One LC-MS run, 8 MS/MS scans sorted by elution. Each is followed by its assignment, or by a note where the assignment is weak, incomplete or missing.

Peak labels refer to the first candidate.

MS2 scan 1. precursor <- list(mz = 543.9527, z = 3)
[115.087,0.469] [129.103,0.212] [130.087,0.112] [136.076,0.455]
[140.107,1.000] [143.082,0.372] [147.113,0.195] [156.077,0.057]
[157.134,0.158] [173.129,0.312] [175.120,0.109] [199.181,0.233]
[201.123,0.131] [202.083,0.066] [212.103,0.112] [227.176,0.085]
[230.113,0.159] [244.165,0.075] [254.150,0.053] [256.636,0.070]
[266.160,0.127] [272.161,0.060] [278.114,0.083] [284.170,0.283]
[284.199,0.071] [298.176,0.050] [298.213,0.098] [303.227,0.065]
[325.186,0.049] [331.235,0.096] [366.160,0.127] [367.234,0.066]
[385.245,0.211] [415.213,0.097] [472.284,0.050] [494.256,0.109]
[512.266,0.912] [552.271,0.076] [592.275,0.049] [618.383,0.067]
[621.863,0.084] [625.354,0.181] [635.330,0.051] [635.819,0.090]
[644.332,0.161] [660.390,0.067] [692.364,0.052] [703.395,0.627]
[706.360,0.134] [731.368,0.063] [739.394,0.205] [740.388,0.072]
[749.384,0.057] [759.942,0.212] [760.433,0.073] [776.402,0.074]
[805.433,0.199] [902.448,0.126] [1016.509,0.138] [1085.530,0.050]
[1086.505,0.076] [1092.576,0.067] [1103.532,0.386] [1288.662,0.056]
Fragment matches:
* 115.09 = a2
* 129.10 = y1-H2O
* 130.09 = y1-NH3
* 136.08 = imm(Y)
* 143.08 = b2
* 147.11 = y1
* 173.13 = internal SL-CO
* 201.12 = internal SL
* 202.08 = internal SN
* 212.10 = b3-H2O
* 230.11 = b3
* 244.17 = internal K[Propionyl]S-CO
* 254.15 = internal K[Propionyl]S-H2O
* 256.64 = y4²⁺
* 266.16 = y2-H2O
* 272.16 = internal K[Propionyl]S
* 278.11 = internal NY
* 284.17 = y2
* 298.21 = internal LK[Propionyl]
* 325.19 = b4-H2O
* 366.16 = internal PMH
* 367.23 = internal SLK[Propionyl]-H2O
* 385.25 = internal SLK[Propionyl]
* 415.21 = y3
* 494.26 = b9-H2O²⁺
* 512.27 = y4
* 552.27 = y9²⁺
* 625.35 = y5
* 635.33 = y10-H2O²⁺
* 635.82 = y10-NH3²⁺
* 644.33 = y10²⁺
* 692.36 = y11-NH3²⁺
* 739.39 = y6
* 902.45 = y7
* 1016.51 = y8
* 1085.53 = y9-H2O
* 1086.51 = y9-NH3
* 1103.53 = y9
First choice: AASLK[Propionyl]SNYNLPMHK 0.90
Stretches of unproven order: none

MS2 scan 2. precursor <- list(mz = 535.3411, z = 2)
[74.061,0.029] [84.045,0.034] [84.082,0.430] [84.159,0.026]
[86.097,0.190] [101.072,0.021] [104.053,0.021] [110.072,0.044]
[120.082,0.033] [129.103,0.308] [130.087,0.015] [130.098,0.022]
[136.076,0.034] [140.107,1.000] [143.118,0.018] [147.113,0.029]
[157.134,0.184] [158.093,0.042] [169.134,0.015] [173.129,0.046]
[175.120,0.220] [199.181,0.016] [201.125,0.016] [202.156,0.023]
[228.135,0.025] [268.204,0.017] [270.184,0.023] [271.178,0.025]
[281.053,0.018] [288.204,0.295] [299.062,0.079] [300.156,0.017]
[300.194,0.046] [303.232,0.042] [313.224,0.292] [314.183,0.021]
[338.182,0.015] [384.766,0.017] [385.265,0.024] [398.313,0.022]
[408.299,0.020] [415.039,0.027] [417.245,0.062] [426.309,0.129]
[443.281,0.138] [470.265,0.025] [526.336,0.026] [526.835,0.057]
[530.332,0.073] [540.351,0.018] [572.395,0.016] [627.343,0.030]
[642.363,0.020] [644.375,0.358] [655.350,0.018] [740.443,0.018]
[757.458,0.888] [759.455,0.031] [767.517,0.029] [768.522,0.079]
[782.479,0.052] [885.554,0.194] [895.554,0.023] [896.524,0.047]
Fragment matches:
* 84.05 = imm(E-H2O)
* 84.08 = imm(K-NH3)
* 86.10 = imm(L/I)
* 157.13 = a1
* 158.09 = y1-NH3
* 175.12 = y1
* 228.14 = internal IN
* 271.18 = y2-NH3
* 288.20 = y2
* 313.22 = b2
* 398.31 = a3
* 408.30 = b3-H2O
* 417.25 = y3
* 426.31 = b3
* 443.28 = y7²⁺
* 470.27 = internal INLE
* 526.34 = parent-H2O²⁺
* 530.33 = y4
* 540.35 = b4
* 627.34 = y5-NH3
* 644.38 = y5
* 757.46 = y6
* 782.48 = b6
* 885.55 = y7
First choice: K[Propionyl]KINLELR 0.80; or [Propionyl]-KKINLELR 0.10

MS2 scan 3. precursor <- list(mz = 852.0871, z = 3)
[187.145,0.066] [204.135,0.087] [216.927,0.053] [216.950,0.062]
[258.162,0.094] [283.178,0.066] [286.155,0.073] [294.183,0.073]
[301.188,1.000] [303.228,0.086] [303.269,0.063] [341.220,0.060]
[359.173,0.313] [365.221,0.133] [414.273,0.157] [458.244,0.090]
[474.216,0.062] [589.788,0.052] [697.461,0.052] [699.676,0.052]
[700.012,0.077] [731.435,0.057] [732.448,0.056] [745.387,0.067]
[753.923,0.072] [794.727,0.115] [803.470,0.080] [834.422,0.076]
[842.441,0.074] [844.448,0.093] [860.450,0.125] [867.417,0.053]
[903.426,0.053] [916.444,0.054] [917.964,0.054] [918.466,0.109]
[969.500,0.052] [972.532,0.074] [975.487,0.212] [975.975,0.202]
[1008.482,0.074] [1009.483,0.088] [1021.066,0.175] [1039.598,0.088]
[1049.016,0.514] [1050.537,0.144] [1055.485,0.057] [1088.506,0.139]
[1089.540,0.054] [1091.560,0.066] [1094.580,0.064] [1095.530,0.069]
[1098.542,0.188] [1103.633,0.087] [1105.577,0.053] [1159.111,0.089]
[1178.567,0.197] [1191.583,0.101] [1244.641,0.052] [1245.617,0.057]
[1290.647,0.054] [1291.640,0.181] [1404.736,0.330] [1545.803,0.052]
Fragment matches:
* 294.18 = y2
* 359.17 = b3
* 365.22 = y3
* 458.24 = b4
* 794.73 = y19³⁺
* 860.45 = y14²⁺
* 917.96 = y15²⁺
* 918.47 = y15²⁺ M+1
* 975.49 = y16²⁺
* 1049.02 = y17²⁺
* 1088.51 = y10
* 1089.54 = y18-H2O²⁺
* 1095.53 = b18²⁺
* 1098.54 = y18²⁺
* 1191.58 = y19²⁺
* 1545.80 = b12-H2O
First choice: TAWVFDDK[Propionyl]YKRPGYGAYDAFK 0.20; or TAWVFDDKYK[Propionyl]RPGYGAYDAFK 0.20; or something else 0.60

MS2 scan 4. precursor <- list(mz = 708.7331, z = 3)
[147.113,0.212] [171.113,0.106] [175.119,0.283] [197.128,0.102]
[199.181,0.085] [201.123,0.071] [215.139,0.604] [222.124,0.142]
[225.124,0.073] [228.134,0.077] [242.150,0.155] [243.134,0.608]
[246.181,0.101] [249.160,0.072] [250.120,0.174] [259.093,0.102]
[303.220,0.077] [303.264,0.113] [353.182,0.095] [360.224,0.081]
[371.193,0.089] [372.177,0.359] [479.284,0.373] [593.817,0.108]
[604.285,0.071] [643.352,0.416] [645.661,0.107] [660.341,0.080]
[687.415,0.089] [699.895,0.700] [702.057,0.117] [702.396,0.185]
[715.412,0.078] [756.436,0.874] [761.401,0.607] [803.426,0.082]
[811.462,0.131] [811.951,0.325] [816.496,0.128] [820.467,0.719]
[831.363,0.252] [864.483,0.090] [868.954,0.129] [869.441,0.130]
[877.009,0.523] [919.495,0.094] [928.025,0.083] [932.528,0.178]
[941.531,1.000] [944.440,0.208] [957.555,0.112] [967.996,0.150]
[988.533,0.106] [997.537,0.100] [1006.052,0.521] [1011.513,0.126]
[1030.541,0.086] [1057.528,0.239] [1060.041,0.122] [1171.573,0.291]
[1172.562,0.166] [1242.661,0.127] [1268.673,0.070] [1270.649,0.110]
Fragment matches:
* 175.12 = y1
* 215.14 = a2
* 225.12 = b2-H2O
* 228.13 = internal NL
* 242.15 = internal LQ
* 243.13 = b2
* 259.09 = internal EE
* 353.18 = internal ELQ-H2O
* 371.19 = internal ELQ
* 372.18 = b3
* 479.28 = y7²⁺
* 593.82 = y9²⁺
* 643.35 = y10²⁺
* 699.90 = y11²⁺
* 756.44 = y12²⁺
* 811.46 = y13-H2O²⁺
* 811.95 = y13-NH3²⁺
* 820.47 = y13²⁺
* 877.01 = y14²⁺
* 932.53 = y15-H2O²⁺
* 941.53 = y15²⁺
* 957.56 = y7
* 997.54 = y16-NH3²⁺
* 1006.05 = y16²⁺
* 1268.67 = y10-NH3
First choice: IEELQLIVNDK[Propionyl]SQNLRR 0.85; or something else 0.15
Stretches of unproven order: N9-D10, K11-R16

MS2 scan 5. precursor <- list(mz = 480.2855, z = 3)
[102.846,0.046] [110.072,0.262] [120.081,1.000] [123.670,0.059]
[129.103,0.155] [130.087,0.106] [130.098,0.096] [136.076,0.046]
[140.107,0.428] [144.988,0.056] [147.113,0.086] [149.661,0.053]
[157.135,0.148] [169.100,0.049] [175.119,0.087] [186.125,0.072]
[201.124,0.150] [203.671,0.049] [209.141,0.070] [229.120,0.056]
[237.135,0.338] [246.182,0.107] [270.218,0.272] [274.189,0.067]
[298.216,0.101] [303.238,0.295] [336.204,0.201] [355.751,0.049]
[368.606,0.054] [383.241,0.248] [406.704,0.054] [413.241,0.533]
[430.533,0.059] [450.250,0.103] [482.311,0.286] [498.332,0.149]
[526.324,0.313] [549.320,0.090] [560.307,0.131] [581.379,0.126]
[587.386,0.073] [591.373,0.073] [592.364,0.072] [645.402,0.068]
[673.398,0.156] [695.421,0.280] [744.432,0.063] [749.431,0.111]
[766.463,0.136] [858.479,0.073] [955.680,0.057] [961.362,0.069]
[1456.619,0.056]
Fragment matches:
* 110.07 = imm(H)
* 120.08 = imm(F)
* 129.10 = y1-H2O
* 130.09 = y1-NH3
* 147.11 = y1
* 157.14 = a1
* 201.12 = internal LD-CO
* 209.14 = internal VH-CO
* 229.12 = internal LD
* 237.14 = internal VH
* 246.18 = y2
* 270.22 = a2
* 298.22 = b2
* 336.20 = internal VVH
* 383.24 = y3
* 413.24 = b3
* 450.25 = internal NVVH
* 482.31 = y4
* 498.33 = a4
* 526.32 = b4
* 581.38 = y5
* 645.40 = a5
* 673.40 = b5
* 695.42 = y6
* 744.43 = b6
* 749.43 = y7-NH3
* 766.46 = y7
* 858.48 = b7
First choice: [Propionyl]-KLDLFANVVHVK 0.50; or K[Propionyl]LDLFANVVHVK 0.30; or something else 0.20

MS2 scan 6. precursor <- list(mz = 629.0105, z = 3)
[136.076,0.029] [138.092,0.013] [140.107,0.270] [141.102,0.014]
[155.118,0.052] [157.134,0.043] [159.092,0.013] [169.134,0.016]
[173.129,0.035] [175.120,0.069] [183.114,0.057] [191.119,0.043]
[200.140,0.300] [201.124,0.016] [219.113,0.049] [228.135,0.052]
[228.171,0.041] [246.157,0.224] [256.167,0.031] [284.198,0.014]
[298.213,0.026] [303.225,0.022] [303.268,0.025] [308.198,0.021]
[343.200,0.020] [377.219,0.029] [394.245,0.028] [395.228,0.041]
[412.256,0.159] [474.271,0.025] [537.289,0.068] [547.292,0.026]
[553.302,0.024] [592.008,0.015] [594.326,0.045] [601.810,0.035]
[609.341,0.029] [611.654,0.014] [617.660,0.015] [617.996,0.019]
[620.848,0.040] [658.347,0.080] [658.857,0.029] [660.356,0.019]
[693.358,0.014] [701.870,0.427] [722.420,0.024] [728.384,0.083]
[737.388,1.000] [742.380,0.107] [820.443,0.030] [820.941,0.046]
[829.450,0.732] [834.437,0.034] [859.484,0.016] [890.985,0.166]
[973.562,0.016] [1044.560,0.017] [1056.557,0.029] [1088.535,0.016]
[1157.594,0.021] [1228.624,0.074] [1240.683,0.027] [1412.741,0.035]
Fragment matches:
* 173.13 = internal SL-CO
* 175.12 = y1
* 183.11 = internal SL-H2O
* 200.14 = a2
* 201.12 = internal SL
* 228.14 = b2
* 228.17 = internal K[Propionyl]A-CO
* 246.16 = y2
* 256.17 = internal K[Propionyl]A
* 298.21 = internal LK[Propionyl]
* 343.20 = internal K[Propionyl]AS
* 394.25 = b3-H2O
* 395.23 = b3-NH3
* 412.26 = b3
* 474.27 = y4
* 537.29 = y9²⁺
* 553.30 = b5-NH3
* 601.81 = y10²⁺
* 693.36 = y12-NH3²⁺
* 701.87 = y12²⁺
* 728.38 = y13-H2O²⁺
* 737.39 = y13²⁺
* 742.38 = y6-NH3
* 820.44 = b14²⁺
* 820.94 = y14-NH3²⁺
* 829.45 = y14²⁺
First choice: NLK[Propionyl]ASLENSLREVEAR 0.90
Stretches of unproven order: N1-L2, S5-L6, N8-E12, V13-E14

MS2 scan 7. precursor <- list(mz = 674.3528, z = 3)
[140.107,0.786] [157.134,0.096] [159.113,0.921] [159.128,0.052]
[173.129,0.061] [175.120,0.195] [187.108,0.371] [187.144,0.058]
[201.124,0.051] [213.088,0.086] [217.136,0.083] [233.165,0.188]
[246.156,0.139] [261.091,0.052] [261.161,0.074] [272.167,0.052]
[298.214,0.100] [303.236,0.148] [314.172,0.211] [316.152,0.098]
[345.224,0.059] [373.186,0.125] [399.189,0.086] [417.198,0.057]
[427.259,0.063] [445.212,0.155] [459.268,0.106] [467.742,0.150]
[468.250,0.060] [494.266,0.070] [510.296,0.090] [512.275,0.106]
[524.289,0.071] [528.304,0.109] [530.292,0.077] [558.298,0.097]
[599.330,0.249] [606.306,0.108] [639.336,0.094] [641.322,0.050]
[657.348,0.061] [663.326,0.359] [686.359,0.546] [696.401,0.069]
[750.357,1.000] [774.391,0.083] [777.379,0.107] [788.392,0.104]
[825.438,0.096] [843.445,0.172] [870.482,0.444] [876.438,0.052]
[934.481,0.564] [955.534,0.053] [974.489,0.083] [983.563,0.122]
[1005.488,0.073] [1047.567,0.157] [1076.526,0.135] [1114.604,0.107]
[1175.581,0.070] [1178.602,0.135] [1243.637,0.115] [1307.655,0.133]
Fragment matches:
* 159.11 = a2
* 175.12 = y1
* 187.11 = b2
* 246.16 = y2
* 261.09 = internal EM
* 298.21 = internal LK[Propionyl]
* 314.17 = internal K[Propionyl]E
* 316.15 = b3
* 345.22 = y3
* 399.19 = b4-H2O
* 417.20 = b4
* 427.26 = internal LK[Propionyl]E
* 445.21 = internal K[Propionyl]EM
* 459.27 = y4
* 467.74 = y8²⁺
* 512.28 = b5-H2O
* 524.29 = y9²⁺
* 528.30 = internal ETLK[Propionyl]
* 530.29 = b5
* 558.30 = internal LK[Propionyl]EM
* 599.33 = y6-CH4SO
* 606.31 = y5
* 663.33 = y6
* 686.36 = y7-CH4SO
* 696.40 = b6-H2O
* 750.36 = y7
* 825.44 = b7-H2O
* 843.45 = b7
* 870.48 = y8-CH4SO
* 934.48 = y8
* 974.49 = b8
* 983.56 = y9-CH4SO
* 1047.57 = y9
* 1114.60 = y10-CH4SO
* 1178.60 = y10
* 1307.66 = y11
First choice: SVETLK[Propionyl]EMIK[Propionyl]SGM[Oxidation]NVAR 0.90
Stretches of unproven order: S1-V2

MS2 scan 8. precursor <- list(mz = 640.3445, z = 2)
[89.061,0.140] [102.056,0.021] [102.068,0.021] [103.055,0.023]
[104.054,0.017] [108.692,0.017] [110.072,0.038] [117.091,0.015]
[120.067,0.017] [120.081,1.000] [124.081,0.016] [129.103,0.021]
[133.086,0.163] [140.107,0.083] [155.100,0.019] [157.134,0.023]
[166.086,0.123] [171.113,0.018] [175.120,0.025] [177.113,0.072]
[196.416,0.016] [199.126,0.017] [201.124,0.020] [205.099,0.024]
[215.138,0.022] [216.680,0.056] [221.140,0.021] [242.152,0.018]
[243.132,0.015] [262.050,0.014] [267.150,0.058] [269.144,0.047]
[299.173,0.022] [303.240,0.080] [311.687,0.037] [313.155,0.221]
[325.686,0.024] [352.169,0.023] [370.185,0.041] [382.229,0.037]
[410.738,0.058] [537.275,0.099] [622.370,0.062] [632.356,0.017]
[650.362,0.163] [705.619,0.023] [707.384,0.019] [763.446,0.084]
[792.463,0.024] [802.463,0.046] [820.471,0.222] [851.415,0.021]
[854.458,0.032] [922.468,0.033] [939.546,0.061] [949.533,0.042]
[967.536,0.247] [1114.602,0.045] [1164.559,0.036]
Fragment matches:
* 110.07 = imm(H)
* 120.08 = imm(F)
* 166.09 = y1
* 171.11 = internal LG
* 205.10 = internal GF
* 242.15 = internal GK[Propionyl]
* 269.14 = b5²⁺
* 299.17 = internal GGK[Propionyl]
* 313.16 = y2
* 325.69 = b6²⁺
* 352.17 = internal GFF
* 382.23 = b7²⁺
* 410.74 = b8²⁺
* 537.28 = b5
* 622.37 = a6
* 632.36 = b6-H2O
* 650.36 = b6
* 763.45 = b7
* 802.46 = b8-H2O
* 820.47 = b8
* 939.55 = a9
* 949.53 = b9-H2O
* 967.54 = b9
* 1114.60 = b10
First choice: HTGGK[Propionyl]ILGFFF 0.90
Stretches of unproven order: H1-K5

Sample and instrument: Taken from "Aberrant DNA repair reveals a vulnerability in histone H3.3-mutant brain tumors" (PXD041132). Taxon: Homo sapiens. Sample conditions: strain: U2OS; material: cells (histone gel bands from total extract). The protease here was trypsin. Note that the data were acquired on Q Exactive HF with HCD fragmentation.